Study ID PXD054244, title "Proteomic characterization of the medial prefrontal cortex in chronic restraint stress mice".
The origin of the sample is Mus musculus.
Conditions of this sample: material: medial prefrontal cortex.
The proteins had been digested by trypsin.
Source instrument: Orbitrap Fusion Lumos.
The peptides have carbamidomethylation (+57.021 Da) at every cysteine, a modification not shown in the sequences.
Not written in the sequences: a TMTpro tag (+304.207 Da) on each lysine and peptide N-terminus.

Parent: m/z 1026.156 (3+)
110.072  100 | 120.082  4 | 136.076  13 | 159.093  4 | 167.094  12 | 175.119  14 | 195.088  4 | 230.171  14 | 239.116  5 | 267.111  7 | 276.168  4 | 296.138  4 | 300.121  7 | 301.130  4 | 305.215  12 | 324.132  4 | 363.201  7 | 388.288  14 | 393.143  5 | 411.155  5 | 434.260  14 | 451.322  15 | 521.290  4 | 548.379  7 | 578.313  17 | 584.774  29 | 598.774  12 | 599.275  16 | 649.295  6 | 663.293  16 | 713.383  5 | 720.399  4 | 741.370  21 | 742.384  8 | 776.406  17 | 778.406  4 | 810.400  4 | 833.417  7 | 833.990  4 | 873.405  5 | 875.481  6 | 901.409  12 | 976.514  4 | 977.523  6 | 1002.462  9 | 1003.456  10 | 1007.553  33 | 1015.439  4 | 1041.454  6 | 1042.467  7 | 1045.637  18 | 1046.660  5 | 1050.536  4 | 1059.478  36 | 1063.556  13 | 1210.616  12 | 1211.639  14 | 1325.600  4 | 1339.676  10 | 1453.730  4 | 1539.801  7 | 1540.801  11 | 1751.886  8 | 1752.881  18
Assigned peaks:
immonium H 110.072
immonium F 120.082
immonium Y 136.076
immonium W 159.093
internal GH-CO 167.094
y1 175.119
internal GH 195.088
internal HE-CO 239.116
internal HE 267.111
y2 276.168
internal TGH 296.138
internal PDS 300.121
internal GGW 301.130
intact tag 305.215
internal GHE 324.132
y3 363.201
b1 434.260
b2 521.290
b3 578.313
b8++ 598.774
b8++ M+1 599.275
b9++ 663.293
a4 713.383
b4 741.370
y7 776.406
y8 875.481
b5 901.409
y9 976.514
b6 1002.462
b7-H2O 1041.454
b7 1059.478
y10 1063.556
y11 1210.616
b9 1325.600
y12 1339.676
y14 1539.801
y14 M+1 1540.801
y16 1751.886
Proposed sequence: ESGYCTGHEPDSLEFSTVGGWISTR
Probability: 0.99
Mods: only the fixed ones | Chemical formula: C127[13C]7H199N33[15N]2O46S | Calculated mass: 3075.4205 Da | Explained intensity: 65% | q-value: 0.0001 | Source protein: Alkyldihydroxyacetonephosphate synthase, peroxisomal (Agps, Q8C0I1) | Location: 280-304 | Species: Mus musculus | Precursor neutral mass: 3075.446 Da | Order taken from the database: P10-D11, S12-L13, G19-I22